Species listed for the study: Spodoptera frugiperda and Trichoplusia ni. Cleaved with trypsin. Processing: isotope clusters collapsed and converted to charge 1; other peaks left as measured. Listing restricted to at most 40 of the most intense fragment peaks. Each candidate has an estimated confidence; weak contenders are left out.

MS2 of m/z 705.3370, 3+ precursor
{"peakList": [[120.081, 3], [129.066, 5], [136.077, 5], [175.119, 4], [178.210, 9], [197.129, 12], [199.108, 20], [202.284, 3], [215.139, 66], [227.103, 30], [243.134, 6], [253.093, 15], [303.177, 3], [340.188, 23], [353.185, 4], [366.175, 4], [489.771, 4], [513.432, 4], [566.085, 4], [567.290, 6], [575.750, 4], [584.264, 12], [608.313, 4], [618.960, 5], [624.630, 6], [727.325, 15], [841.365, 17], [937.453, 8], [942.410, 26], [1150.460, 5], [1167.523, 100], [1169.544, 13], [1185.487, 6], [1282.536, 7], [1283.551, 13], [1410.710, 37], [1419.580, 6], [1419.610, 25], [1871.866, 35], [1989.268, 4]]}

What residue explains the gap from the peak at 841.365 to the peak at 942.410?
The two peaks differ by 101.045; this matches threonine (T), residue mass 101.048.

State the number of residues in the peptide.
17 amino acid residues.

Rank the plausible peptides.
- EIPEIIHDPQTNC[+57.0215]TYQR (confident)

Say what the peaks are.
Y immonium 136.077 | y1 175.119 | int. PE-CO 199.108 | a2 215.139 | int. PE 227.103 | b2 243.134 | int. HD 253.093 | y2 303.177 | b3 340.188 | int. IHD 366.175 | y4 567.290 | y9-NH3²⁺ 575.750 | y9²⁺ 584.264 | y15³⁺ 624.630 | y5 727.325 | y6 841.365 | y7 942.410 | y9 1167.523 | y10 1282.536 | y11 1419.610 | y15 1871.866